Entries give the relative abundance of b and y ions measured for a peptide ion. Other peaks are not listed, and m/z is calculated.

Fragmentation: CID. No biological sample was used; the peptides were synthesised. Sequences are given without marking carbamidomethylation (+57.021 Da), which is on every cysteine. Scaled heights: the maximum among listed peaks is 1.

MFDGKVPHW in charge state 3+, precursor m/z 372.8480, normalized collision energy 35
493.248 ... 1.00 "y8++"
362.200 ... 0.54 "y6++"
419.714 ... 0.24 "y7++"
394.143 ... 0.15 "b3+"
279.116 ... 0.10 "b2+"
439.209 ... 0.10 "y3+"
456.723 ... 0.09 "b8++"
205.097 ... 0.07 "y1+"
269.642 ... 0.06 "y4++"
538.277 ... 0.03 "y4+"
290.133 ... 0.02 "b5++"
339.668 ... 0.02 "b6++"
342.156 ... 0.02 "y2+"
579.260 ... 0.02 "b5+"

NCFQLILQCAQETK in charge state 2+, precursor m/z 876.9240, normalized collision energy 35
977.472 ... 1.00 "y8+"
864.388 ... 0.53 "y7+"
776.376 ... 0.50 "b6+"
736.329 ... 0.46 "y6+"
1090.556 ... 0.44 "y9+"
1203.640 ... 0.31 "y10+"
663.292 ... 0.28 "b5+"
1017.519 ... 0.23 "b8+"
1376.645 ... 0.17 "b11+"
1248.586 ... 0.16 "b10+"
889.460 ... 0.15 "b7+"
1331.699 ... 0.14 "y11+"
1606.735 ... 0.14 "b13+"
505.262 ... 0.11 "y4+"
576.299 ... 0.11 "y5+"
1478.767 ... 0.11 "y12+"
1505.688 ... 0.11 "b12+"
1177.549 ... 0.09 "b9+"
377.203 ... 0.08 "y3+"
550.208 ... 0.08 "b4+"
422.149 ... 0.07 "b3+"
739.887 ... 0.05 "y12++"
275.081 ... 0.04 "b2+"
819.903 ... 0.03 "y13++"

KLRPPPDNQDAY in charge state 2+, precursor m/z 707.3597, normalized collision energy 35
581.304 ... 1.00 "b10++"
616.823 ... 0.93 "b11++"
1016.432 ... 0.58 "y9+"
398.287 ... 0.53 "b3+"
804.473 ... 0.44 "b7+"
610.247 ... 0.12 "y5+"
523.791 ... 0.10 "b9++"
689.446 ... 0.09 "b6+"
1172.533 ... 0.08 "y10+"
918.516 ... 0.05 "b8+"
1046.574 ... 0.05 "b9+"
592.393 ... 0.04 "b5+"
822.326 ... 0.04 "y7+"
1285.617 ... 0.04 "y11+"
253.118 ... 0.03 "y2+"
496.204 ... 0.03 "y4+"
919.379 ... 0.03 "y8+"
495.340 ... 0.02 "b4+"
1161.601 ... 0.02 "b10+"
643.312 ... 0.01 "y11++"

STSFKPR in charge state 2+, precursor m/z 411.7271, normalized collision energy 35
317.687 ... 1.00 "y5++"
634.367 ... 0.52 "y5+"
400.267 ... 0.33 "y3+"
547.335 ... 0.32 "y4+"
272.172 ... 0.23 "y2+"
368.211 ... 0.19 "y6++"
189.087 ... 0.11 "b2+"
175.119 ... 0.05 "y1+"
274.171 ... 0.04 "y4++"
276.119 ... 0.04 "b3+"
423.187 ... 0.01 "b4+"
648.335 ... 0.01 "b6+"

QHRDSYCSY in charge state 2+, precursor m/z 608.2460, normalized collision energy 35
517.709 ... 1.00 "b8++"
269.113 ... 0.73 "y2+"
474.193 ... 0.71 "b7++"
429.144 ... 0.58 "y3+"
950.367 ... 0.40 "y7+"
787.348 ... 0.29 "b6+"
394.178 ... 0.14 "b6++"
544.217 ... 0.14 "y8++"
679.239 ... 0.12 "y5+"
947.379 ... 0.12 "b7+"
422.226 ... 0.11 "b3+"
537.253 ... 0.11 "b4+"
592.207 ... 0.10 "y4+"
182.081 ... 0.09 "y1+"
624.285 ... 0.08 "b5+"
266.125 ... 0.06 "b2+"
794.266 ... 0.04 "y6+"
1034.411 ... 0.01 "b8+"
1087.426 ... 0.01 "y8+"

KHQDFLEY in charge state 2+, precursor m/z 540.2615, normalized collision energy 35
449.725 ... 1.00 "b7++"
898.442 ... 0.34 "b7+"
769.399 ... 0.26 "b6+"
182.081 ... 0.22 "y1+"
509.247 ... 0.10 "b4+"
385.203 ... 0.08 "b6++"
394.220 ... 0.06 "b3+"
656.315 ... 0.06 "b5+"
951.421 ... 0.06 "y7+"
266.161 ... 0.05 "b2+"
311.124 ... 0.05 "y2+"
686.303 ... 0.04 "y5+"
424.208 ... 0.03 "y3+"
476.214 ... 0.03 "y7++"
814.362 ... 0.03 "y6+"
328.661 ... 0.02 "b5++"
571.276 ... 0.02 "y4+"

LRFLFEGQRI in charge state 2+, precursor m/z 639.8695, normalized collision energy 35
583.327 ... 1.00 "y9++"
806.456 ... 0.14 "b6+"
473.283 ... 0.11 "y4+"
862.478 ... 0.11 "y7+"
1009.547 ... 0.10 "y8+"
749.394 ... 0.08 "y6+"
417.261 ... 0.07 "b3+"
574.322 ... 0.05 "b9++"
677.413 ... 0.05 "b5+"
863.477 ... 0.05 "b7+"
991.536 ... 0.04 "b8+"
270.192 ... 0.03 "b2+"
530.345 ... 0.03 "b4+"
602.326 ... 0.03 "y5+"
505.277 ... 0.02 "y8++"
339.210 ... 0.01 "b5++"

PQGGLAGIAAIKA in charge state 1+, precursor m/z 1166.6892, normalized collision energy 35
949.547 ... 1.00 "b11+"
1077.641 ... 0.69 "b12+"
836.462 ... 0.65 "b10+"
694.388 ... 0.28 "b8+"
765.425 ... 0.27 "b9+"
941.578 ... 0.24 "y11+"
524.283 ... 0.09 "b6+"
453.246 ... 0.08 "b5+"
643.414 ... 0.08 "y7+"
581.304 ... 0.06 "b7+"
714.451 ... 0.06 "y8+"
884.556 ... 0.04 "y10+"
473.308 ... 0.03 "y5+"
1069.636 ... 0.03 "y12+"
340.162 ... 0.02 "b4+"
827.535 ... 0.02 "y9+"

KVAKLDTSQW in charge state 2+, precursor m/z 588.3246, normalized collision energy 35
486.280 ... 1.00 "b9++"
948.479 ... 0.71 "y8+"
971.552 ... 0.67 "b9+"
1047.547 ... 0.64 "y9+"
655.414 ... 0.54 "b6+"
843.493 ... 0.40 "b8+"
540.387 ... 0.31 "b5+"
756.461 ... 0.26 "b7+"
427.303 ... 0.24 "b4+"
521.235 ... 0.24 "y4+"
205.097 ... 0.21 "y1+"
749.346 ... 0.18 "y6+"
333.156 ... 0.17 "y2+"
877.441 ... 0.17 "y7+"
299.208 ... 0.16 "b3+"
636.262 ... 0.12 "y5+"
228.171 ... 0.08 "b2+"
420.188 ... 0.08 "y3+"
422.250 ... 0.05 "b8++"
270.697 ... 0.02 "b5++"
328.211 ... 0.02 "b6++"
378.734 ... 0.02 "b7++"
524.277 ... 0.02 "y9++"

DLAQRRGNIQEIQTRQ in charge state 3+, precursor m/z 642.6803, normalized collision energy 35
761.908 ... 1.00 "b13++"
774.410 ... 0.70 "y6+"
584.315 ... 0.50 "b5+"
532.284 ... 0.40 "y4+"
645.368 ... 0.40 "y5+"
812.432 ... 0.40 "b14++"
902.469 ... 0.40 "y7+"
404.225 ... 0.20 "y3+"
456.244 ... 0.20 "b8++"
671.863 ... 0.20 "y11++"
697.879 ... 0.20 "b12++"
512.786 ... 0.10 "b9++"
576.815 ... 0.10 "b10++"
797.438 ... 0.10 "b7+"

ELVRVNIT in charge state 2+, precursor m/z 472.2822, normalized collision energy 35
412.753 ... 1.00 "b7++"
347.193 ... 0.53 "y3+"
824.499 ... 0.36 "b7+"
233.150 ... 0.23 "y2+"
602.362 ... 0.23 "y5+"
446.261 ... 0.19 "y4+"
701.430 ... 0.19 "y6+"
711.415 ... 0.18 "b6+"
243.134 ... 0.09 "b2+"
597.372 ... 0.08 "b5+"
342.202 ... 0.05 "b3+"
356.211 ... 0.05 "b6++"
498.303 ... 0.04 "b4+"
407.761 ... 0.03 "y7++"
351.219 ... 0.01 "y6++"

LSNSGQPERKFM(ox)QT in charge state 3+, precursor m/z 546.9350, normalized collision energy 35
719.841 ... 1.00 "y12++"
763.357 ... 0.36 "y13++"
662.819 ... 0.19 "y11++"
619.303 ... 0.18 "y10++"
201.123 ... 0.09 "b2+"
526.763 ... 0.07 "y8++"
402.198 ... 0.04 "b4+"
760.370 ... 0.04 "b13++"
587.278 ... 0.02 "b6+"
696.340 ... 0.02 "b12++"
590.793 ... 0.01 "y9++"

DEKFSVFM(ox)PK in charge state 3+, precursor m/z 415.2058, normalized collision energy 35
538.269 ... 1.00 "y4+"
607.272 ... 0.19 "b5+"
269.638 ... 0.18 "y4++"
500.726 ... 0.15 "b8++"
353.674 ... 0.14 "b6++"
319.173 ... 0.11 "y5++"
391.201 ... 0.08 "y3+"
706.341 ... 0.08 "b6+"
304.140 ... 0.07 "b5++"
245.077 ... 0.06 "b2+"
637.338 ... 0.06 "y5+"
362.689 ... 0.05 "y6++"
244.166 ... 0.04 "y2+"
520.240 ... 0.04 "b4+"
260.624 ... 0.02 "b4++"
373.172 ... 0.02 "b3+"
427.208 ... 0.02 "b7++"
549.252 ... 0.02 "b9++"
564.792 ... 0.02 "y9++"
147.113 ... 0.01 "y1+"
187.090 ... 0.01 "b3++"
436.223 ... 0.01 "y7++"

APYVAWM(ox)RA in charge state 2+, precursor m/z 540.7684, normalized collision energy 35
650.308 ... 1.00 "y5+"
505.250 ... 0.70 "y8++"
579.271 ... 0.48 "y4+"
749.376 ... 0.42 "y6+"
496.245 ... 0.31 "b8++"
431.229 ... 0.28 "b4+"
912.440 ... 0.27 "y7+"
502.266 ... 0.24 "b5+"
332.160 ... 0.21 "b3+"
393.191 ... 0.13 "y3+"
456.723 ... 0.13 "y7++"
688.345 ... 0.12 "b6+"
169.097 ... 0.04 "b2+"
246.156 ... 0.04 "y2+"
835.381 ... 0.04 "b7+"
375.192 ... 0.02 "y6++"
325.658 ... 0.01 "y5++"